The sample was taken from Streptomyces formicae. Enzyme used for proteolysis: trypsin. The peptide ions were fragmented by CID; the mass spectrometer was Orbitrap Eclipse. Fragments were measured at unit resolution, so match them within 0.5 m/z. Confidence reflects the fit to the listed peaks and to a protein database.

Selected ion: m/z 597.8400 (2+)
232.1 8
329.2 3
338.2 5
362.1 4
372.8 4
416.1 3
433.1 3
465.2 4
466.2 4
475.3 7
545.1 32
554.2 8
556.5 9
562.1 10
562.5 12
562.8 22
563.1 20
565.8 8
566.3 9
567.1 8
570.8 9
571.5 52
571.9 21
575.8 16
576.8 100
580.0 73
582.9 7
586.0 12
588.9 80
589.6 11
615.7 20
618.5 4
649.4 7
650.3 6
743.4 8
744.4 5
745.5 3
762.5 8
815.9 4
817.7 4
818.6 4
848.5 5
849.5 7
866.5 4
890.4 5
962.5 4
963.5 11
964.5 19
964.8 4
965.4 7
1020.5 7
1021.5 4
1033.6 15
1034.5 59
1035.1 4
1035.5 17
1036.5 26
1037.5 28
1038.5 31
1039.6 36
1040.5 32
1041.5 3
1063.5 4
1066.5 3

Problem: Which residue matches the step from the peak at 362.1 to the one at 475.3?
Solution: Measured gap 113.2 versus residue mass 113.1: a match to leucine or isoleucine (L/I).

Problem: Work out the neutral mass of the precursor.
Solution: 1193.665 Da; that is (m/z − 1.00728) times 2.

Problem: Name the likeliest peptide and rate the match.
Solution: [TMTpro]-GLTSVSNGR 99%

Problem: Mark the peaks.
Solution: 232.1 is y2, 329.2 is y3-NH3, 362.1 is b1, 416.1 is y4-NH3, 433.1 is y4, 475.3 is b2, 588.9 is p-H2O++, 762.5 is b5, 849.5 is b6, 963.5 is b7, 1020.5 is b8, 1021.5 is b8 M+1

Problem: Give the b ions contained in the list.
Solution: b1, b2, b5, b6, b7 and b8.

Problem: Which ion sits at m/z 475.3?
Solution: m/z 475.3 is identified as b2, representing the first 2 residues (GL), charge 1+.